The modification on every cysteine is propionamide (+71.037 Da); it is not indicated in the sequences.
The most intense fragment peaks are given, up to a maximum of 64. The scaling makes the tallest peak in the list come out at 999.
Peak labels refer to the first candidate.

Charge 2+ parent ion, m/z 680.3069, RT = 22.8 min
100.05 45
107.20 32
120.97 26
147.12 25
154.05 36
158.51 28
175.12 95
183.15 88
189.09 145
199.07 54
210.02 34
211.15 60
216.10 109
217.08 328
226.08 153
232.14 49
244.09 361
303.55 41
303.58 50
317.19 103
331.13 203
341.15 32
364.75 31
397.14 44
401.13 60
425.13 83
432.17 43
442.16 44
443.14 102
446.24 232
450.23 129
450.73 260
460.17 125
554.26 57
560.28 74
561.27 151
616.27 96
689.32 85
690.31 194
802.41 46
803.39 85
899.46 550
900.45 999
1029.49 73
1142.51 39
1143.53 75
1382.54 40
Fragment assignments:
175.12: y_1
183.15: int. PI-CO
189.09: a_2
199.07: b_2-H2O
211.15: int. PI
216.10: int. EN-CO
217.08: b_2
226.08: int. EN-H2O
244.09: int. EN
317.19: y_3
331.13: b_3
432.17: a_4
442.16: b_4-H2O
443.14: b_4-NH3
446.24: y_4
450.73: y_8++
460.17: b_4
561.27: y_5
690.31: y_6
803.39: y_7
900.45: y_8
1029.49: y_9
1143.53: y_10
First choice: SENEPIEN[+0.9840]EAAR (very strong, 99%)
Mods: deamidation on N8
Chemical formula: C54H86N16O25
Calculated mass: 1358.5950 Da
Intensity explained: 70%

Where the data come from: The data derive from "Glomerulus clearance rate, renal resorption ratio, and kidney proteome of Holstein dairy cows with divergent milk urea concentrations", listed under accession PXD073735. The sample under study is from Bos taurus. Experimental condition: strain: German Holstein; material: kidney cortex and medulla; medium: total mixed ration, 15% crude protein. enzyme=trypsin. Which instrument? Q Exactive HF.